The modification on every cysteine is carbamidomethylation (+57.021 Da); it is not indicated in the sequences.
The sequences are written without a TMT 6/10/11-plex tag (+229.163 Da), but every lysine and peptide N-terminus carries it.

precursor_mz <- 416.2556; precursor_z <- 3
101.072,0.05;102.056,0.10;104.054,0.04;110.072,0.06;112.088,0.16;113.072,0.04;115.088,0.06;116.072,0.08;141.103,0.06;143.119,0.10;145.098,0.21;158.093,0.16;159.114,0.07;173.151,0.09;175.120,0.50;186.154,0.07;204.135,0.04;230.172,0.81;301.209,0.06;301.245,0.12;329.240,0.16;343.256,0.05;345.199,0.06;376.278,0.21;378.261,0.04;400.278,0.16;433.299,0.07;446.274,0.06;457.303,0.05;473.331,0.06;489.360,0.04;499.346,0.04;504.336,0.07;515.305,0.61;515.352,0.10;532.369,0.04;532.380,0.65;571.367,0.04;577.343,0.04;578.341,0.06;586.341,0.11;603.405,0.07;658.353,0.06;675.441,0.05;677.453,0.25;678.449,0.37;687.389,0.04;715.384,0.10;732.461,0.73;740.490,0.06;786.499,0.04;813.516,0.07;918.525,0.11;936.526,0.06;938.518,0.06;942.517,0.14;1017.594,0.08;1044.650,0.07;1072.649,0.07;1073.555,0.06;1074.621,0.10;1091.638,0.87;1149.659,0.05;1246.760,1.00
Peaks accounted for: y1+ +R (175.120), y2+ +K (532.380), y4+ +AE (732.461), y6+ +AD (918.525), b1+ +V (329.240), b2+ +A (400.278), b3+ +D (515.305), b4+ +A (586.341), b5+ +E (715.384), b6+ +K (1072.649), y1-NH3+ (158.093), y2-NH3+ (515.352), a1+ (301.245), a5+ (687.389), a6+ (1044.650), p+ (1246.760), E immonium (102.056), R-NH3 immonium (112.088), whole tag (230.172)
What it could be:
- VADAEKR, 0.98
PTMs: only the fixed ones | Formula: C48[13C]8H97N13[15N]2O16 | Monoisotopic mass: 1245.7447 Da | Error: +0.2 ppm | Explained intensity: 57% | Backbone bonds with an ion: 6 of 6

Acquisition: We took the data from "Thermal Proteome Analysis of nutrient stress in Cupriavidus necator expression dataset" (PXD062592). Sample origin: Cupriavidus necator H16. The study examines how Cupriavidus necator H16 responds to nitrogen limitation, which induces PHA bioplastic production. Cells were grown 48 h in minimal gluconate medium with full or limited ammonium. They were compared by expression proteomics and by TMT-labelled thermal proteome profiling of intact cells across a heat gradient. Conditions of this sample: strain: H16; material: cells. Digestion of the proteins employed trypsin. Note that the instrument was Q Exactive. Fragments with a clear isotope pattern were recalculated as singly charged ions.